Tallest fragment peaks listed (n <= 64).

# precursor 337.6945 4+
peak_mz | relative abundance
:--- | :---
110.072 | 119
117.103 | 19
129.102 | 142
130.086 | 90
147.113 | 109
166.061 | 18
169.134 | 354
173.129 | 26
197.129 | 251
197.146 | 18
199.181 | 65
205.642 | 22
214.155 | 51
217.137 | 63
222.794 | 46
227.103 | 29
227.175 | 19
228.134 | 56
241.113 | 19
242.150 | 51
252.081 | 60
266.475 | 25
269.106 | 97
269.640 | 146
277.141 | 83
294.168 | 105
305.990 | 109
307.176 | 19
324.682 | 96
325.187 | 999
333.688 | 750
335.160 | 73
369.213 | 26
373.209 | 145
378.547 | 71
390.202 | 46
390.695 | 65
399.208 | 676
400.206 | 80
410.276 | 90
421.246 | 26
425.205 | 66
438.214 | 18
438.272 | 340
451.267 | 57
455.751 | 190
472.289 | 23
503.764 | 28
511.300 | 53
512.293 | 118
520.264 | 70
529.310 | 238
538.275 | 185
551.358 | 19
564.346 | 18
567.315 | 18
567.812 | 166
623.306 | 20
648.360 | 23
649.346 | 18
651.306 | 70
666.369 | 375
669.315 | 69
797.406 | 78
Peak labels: 147.113 -> y1 +K; 373.209 -> y3 +PE; 529.310 -> y4 +R; 666.369 -> y5 +H; 333.688 -> y5++; 222.794 -> y5+++; 797.406 -> y6 +M; 399.208 -> y6++; 266.475 -> y6+++; 455.751 -> y7++ +L; 512.293 -> y8++ +L; 197.129 -> b2 +PV; 325.187 -> b3 +Q; 438.272 -> b4 +L; 551.358 -> b5 +L; 129.102 -> y1-H2O; 130.086 -> y1-NH3; 511.300 -> y4-H2O; 648.360 -> y5-H2O; 649.346 -> y5-NH3; 324.682 -> y5-H2O++; 390.202 -> y6-H2O++; 390.695 -> y6-NH3++; 567.315 -> y9-H2O++; 567.812 -> y9-NH3++; 307.176 -> b3-H2O; 421.246 -> b4-NH3; 169.134 -> a2; 410.276 -> a4; 199.181 -> internal LL-CO; 214.155 -> internal QL-CO; 227.103 -> internal PE; 227.175 -> internal LL; 228.134 -> internal VQ; 241.113 -> internal MH-CO; 242.150 -> internal QL; 269.106 -> internal MH; 294.168 -> internal HR; 425.205 -> internal MHR; 520.264 -> internal HRPE; 110.072 -> immonium H
Leading candidate: PVQLLMHRPEK (secure, 99%)
Calculated mass: 1346.7493 Da
Precursor error: -0.3 ppm
Backbone bonds with an ion: 8 of 10
Precursor neutral mass: 1346.749 Da

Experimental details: Species: Homo sapiens. Acquired with HCD fragmentation.